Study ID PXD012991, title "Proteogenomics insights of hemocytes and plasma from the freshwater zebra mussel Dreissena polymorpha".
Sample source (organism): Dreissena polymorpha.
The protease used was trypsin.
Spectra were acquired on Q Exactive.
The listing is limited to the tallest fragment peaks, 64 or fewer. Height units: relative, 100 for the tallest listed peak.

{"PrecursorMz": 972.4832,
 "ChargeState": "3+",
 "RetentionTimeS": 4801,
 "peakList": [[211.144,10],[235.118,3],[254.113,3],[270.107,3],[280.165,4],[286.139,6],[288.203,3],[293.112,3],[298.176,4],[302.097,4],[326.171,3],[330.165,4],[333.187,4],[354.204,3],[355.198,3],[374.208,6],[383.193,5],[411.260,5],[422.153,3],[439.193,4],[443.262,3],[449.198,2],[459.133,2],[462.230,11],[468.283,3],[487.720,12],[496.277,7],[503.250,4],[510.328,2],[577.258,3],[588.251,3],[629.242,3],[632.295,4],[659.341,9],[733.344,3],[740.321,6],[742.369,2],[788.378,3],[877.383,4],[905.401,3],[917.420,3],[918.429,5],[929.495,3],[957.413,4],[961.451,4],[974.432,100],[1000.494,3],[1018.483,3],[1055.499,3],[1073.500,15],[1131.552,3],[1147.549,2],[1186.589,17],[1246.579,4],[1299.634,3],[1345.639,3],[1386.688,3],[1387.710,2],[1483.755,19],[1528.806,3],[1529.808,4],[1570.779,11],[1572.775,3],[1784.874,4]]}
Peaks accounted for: 333.187: y3 +GTR, 462.230: y4 +E, 577.258: y5 +D, 740.321: y6 +Y, 877.383: y7 +H, 439.193: y7²⁺, 974.432: y8 +P, 487.720: y8²⁺, 1073.500: y9 +V, 1186.589: y10 +L, 1386.688: y12 +SI, 1483.755: y13 +P, 742.369: y13²⁺, 1570.779: y14 +S, 1784.874: y16 +DV, 286.139: b3 +LGN[+0.9840], 383.193: b4 +P, 496.277: b5 +L, 659.341: b6 +Y, 788.378: b7 +E, 917.420: b8 +E, 1018.483: b9 +T, 1131.552: b10 +L, 1246.579: b11 +D, 1345.639: b12 +V, 957.413: y8-NH3, 1055.499: y9-H2O, 355.198: a4, 468.283: a5, 211.144: PL internal, 235.118: PH internal, 270.107: GN[+0.9840]P internal, 280.165: PSI-H2O internal, 293.112: YE internal, 298.176: PSI internal, 302.097: DEG internal, 326.171: N[+0.9840]PL internal, 330.165: TLD internal, 374.208: PLY internal, 411.260: PSIL internal, 422.153: YEE internal, 503.250: PLYE internal, 510.328: PSILV internal, 632.295: PLYEE internal, 733.344: PLYEET internal
Top hit: LGN[+0.9840]PLYEETLDVSPSILVPHYDEGTR
Estimated confidence: high, 95%
Close rivals: n/a
Modified residues: deamidation on N3; Formula: C130H199N31O45; Theoretical neutral mass: 2914.4236 Da; Error: +1.4 ppm; Neutral mass: 2914.428 Da; Residues whose order the peaks leave open: L1-N3, S15-I16, G24-R26